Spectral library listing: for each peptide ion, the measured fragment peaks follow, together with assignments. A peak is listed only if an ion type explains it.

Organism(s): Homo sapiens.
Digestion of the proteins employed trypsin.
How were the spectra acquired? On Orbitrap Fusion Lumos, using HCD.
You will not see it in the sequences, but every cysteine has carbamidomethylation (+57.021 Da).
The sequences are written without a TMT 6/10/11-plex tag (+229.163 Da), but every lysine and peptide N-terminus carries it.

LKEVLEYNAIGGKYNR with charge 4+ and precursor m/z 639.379
(136.075, 0.48) (imm. Y)
(175.118, 0.35) (y1)
(230.170, 1.00) (cleaved tag)
(415.280, 0.51) (b3++)
(462.267, 0.20) (y6++)
(464.815, 0.40) (b4++)
(518.811, 0.21) (y7++)
(521.358, 0.36) (b5++)
(585.878, 0.69) (b6++)
(611.350, 0.17) (y9++)
(634.879, 0.17) (precursor-H2O++++)
(635.123, 0.57) (precursor-NH3++++)
(635.376, 0.32) (internal-KYN)
(667.411, 0.43) (b7++)
(692.881, 0.31) (y10++)
(724.431, 0.73) (b8++)
(738.088, 0.21) (y15+++)
(757.405, 0.28) (y11++)
(759.951, 0.62) (b9++)
(794.127, 0.19) (b15+++)
(794.459, 0.40) (b15+++ isotope)
(813.947, 0.25) (y12++)
(863.479, 0.20) (y13++)
(906.503, 0.21) (y6-NH3)
(923.526, 0.28) (y6)
Match confidence: near certain, 99%

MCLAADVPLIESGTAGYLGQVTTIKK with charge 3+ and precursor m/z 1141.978
(136.075, 0.04) (imm. Y)
(183.149, 0.06) (internal-PL-CO)
(211.144, 0.09) (internal-PL)
(230.170, 0.17) (cleaved tag)
(324.228, 0.07) (internal-PLI)
(361.210, 0.06) (b1)
(376.276, 0.13) (y1)
(453.270, 0.11) (internal-PLIE)
(521.243, 0.08) (b2)
(524.863, 0.05) (y5++)
(574.394, 0.03) (y6++)
(606.329, 0.03) (a3)
(634.326, 0.11) (b3)
(638.423, 0.03) (y7++)
(666.935, 0.11) (y8++)
(705.362, 0.13) (b4)
(723.477, 0.11) (y9++)
(733.534, 0.18) (y2)
(776.400, 0.12) (b5)
(805.009, 0.06) (y10++)
(833.523, 0.10) (y11++)
(846.615, 0.07) (y3)
(869.040, 0.05) (y12++)
(891.426, 0.77) (b6)
(947.666, 0.10) (y4)
(948.067, 0.04) (y14++)
(962.503, 0.03) (a7)
(990.494, 1.00) (b7)
(1048.712, 0.28) (y5)
(1087.543, 0.05) (b8)
(1135.969, 0.04) (precursor-H2O+++)
(1136.307, 0.11) (precursor-NH3+++)
(1147.781, 0.14) (y6)
(1200.630, 0.20) (b9)
(1217.722, 0.09) (y19++)
(1275.842, 0.06) (y7)
(1313.710, 0.11) (b10)
(1332.854, 0.27) (y8)
(1442.754, 0.07) (b11)
(1445.943, 0.14) (y9)
(1666.015, 0.06) (y11)
Match confidence: near certain, 99%

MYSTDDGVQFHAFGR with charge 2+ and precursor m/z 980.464
(110.071, 0.22) (imm. H)
(120.081, 0.05) (imm. F)
(158.091, 0.04) (y1-NH3)
(175.118, 0.14) (y1)
(209.101, 0.08) (internal-HA)
(230.169, 1.00) (cleaved tag)
(232.139, 0.08) (y2)
(333.215, 0.35) (a1)
(361.210, 0.54) (b1)
(379.207, 0.10) (y3)
(450.246, 0.17) (y4)
(496.275, 0.12) (a2)
(524.272, 0.30) (b2)
(587.302, 0.18) (y5)
(611.305, 0.10) (b3)
(734.367, 0.08) (y6)
(791.370, 0.06) (b12++)
(827.378, 0.36) (b5)
(862.428, 0.07) (y7)
(942.402, 0.37) (b6)
(999.427, 0.25) (b7)
(1018.516, 0.87) (y9)
(1070.494, 0.12) (a8)
(1098.493, 0.19) (b8)
(1116.520, 0.07) (y10-NH3)
(1133.536, 0.31) (y10)
(1226.547, 0.21) (b9)
(1373.615, 0.08) (b10)
(1436.646, 0.13) (y13)
(1437.656, 0.16) (y13 isotope)
(1599.720, 0.08) (y14)
(1600.716, 0.14) (y14 isotope)
Match confidence: near certain, 99%

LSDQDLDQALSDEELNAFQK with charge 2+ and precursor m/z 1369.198
(230.170, 1.00) (cleaved tag)
(315.261, 0.15) (a1)
(343.254, 0.28) (b1)
(376.275, 0.37) (y1)
(504.334, 0.36) (y2)
(545.314, 0.81) (b3)
(651.404, 0.29) (y3)
(673.379, 0.14) (b4)
(722.442, 0.28) (y4)
(788.400, 0.59) (b5)
(901.483, 0.15) (b6)
(1016.512, 0.73) (b7)
(1144.569, 0.21) (b8)
(1145.577, 0.27) (b8 isotope)
(1207.654, 0.18) (y8)
(1215.604, 0.27) (b9)
(1360.697, 0.36) (precursor-NH3++)
Match confidence: near certain, 99%

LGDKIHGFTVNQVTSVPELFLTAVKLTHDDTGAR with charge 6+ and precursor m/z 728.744
(120.081, 0.60) (imm. F)
(199.108, 0.14) (internal-PE-CO)
(227.102, 0.27) (internal-PE)
(230.170, 0.17) (cleaved tag)
(340.187, 0.24) (internal-PEL)
(393.915, 0.13) (b7+++)
(404.225, 0.22) (y4)
(493.326, 0.15) (b5++)
(547.656, 0.41) (b11+++)
(561.856, 0.16) (b6++)
(590.344, 1.00) (b12+++)
(623.366, 0.23) (b13+++)
(671.872, 0.17) (y10++)
(705.419, 0.14) (b9-H2O++)
(714.424, 0.20) (b9++)
(738.409, 0.76) (y18+++)
(756.922, 0.19) (y12++)
(763.956, 0.18) (b10++)
(807.447, 0.59) (y13++)
(820.979, 0.37) (b11++)
(863.986, 0.42) (y14++)
(885.010, 0.32) (b12++)
(937.519, 0.52) (y15++)
(994.061, 0.19) (y16++)
(1058.577, 0.15) (y17++)
(1107.108, 0.83) (y18++)
Match confidence: near certain, 99%